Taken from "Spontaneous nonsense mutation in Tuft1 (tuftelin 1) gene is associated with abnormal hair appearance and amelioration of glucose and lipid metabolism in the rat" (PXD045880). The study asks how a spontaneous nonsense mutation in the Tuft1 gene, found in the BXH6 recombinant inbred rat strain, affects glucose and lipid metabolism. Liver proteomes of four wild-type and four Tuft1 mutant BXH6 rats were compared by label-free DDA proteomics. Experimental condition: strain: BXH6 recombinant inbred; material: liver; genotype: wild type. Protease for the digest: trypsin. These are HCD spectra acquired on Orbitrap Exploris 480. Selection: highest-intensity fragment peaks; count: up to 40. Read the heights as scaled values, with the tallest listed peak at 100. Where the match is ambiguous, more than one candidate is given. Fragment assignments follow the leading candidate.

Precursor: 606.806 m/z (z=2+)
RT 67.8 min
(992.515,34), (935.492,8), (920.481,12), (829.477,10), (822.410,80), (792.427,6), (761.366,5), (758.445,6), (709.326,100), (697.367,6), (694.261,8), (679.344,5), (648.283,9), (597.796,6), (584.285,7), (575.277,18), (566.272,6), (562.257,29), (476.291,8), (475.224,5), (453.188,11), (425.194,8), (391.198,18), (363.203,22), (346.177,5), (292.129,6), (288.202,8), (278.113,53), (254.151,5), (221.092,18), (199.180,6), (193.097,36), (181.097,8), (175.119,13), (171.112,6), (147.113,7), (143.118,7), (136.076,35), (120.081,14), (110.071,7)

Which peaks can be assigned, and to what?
{"175.119": "y1", "475.224": "y4", "562.257": "y5", "709.326": "y6", "822.410": "y7", "935.492": "y8", "992.515": "y9", "221.092": "b2", "278.113": "b3", "391.198": "b4", "193.097": "a2", "363.203": "a4", "597.796": "precursor-18(2+)", "143.118": "int GL-28", "171.112": "int GL", "120.081": "imm F", "136.076": "imm Y"}

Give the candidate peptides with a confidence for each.
GYGLIFSNGER - 0.99

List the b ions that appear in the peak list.
b2, b3 and b4.

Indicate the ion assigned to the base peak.
m/z 709.326 corresponds to y6, i.e. the last 6 residues (FSNGER), charge 1+.